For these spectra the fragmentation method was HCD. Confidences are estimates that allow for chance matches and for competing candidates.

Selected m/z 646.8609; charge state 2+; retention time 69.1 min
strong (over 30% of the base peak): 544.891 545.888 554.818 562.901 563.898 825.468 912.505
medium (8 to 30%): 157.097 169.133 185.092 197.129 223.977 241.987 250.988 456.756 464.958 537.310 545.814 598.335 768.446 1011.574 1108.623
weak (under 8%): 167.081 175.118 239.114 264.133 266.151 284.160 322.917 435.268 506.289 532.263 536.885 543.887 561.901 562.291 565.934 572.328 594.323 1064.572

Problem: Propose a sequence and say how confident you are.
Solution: PSPVSGPVHLFR [almost certain, 99%]

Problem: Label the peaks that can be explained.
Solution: {"157.097": "a(2)", "167.081": "b(2)-H2O", "169.133": "internal PV-CO", "175.118": "y(1)", "185.092": "b(2)", "197.129": "internal PV", "264.133": "b(3)-H2O", "266.151": "internal SPV-H2O", "284.160": "internal SPV", "435.268": "y(3)", "456.756": "y(8)(2+)", "506.289": "y(9)(2+)", "545.814": "y(10)-H2O(2+)", "554.818": "y(10)(2+)", "572.328": "y(4)", "598.335": "y(11)(2+)", "768.446": "y(6)", "825.468": "y(7)", "912.505": "y(8)", "1011.574": "y(9)", "1108.623": "y(10)"}

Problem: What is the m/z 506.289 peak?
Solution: You are looking at y(9)(2+) at m/z 506.289, which corresponds to the last 9 residues (VSGPVHLFR), charge 2+.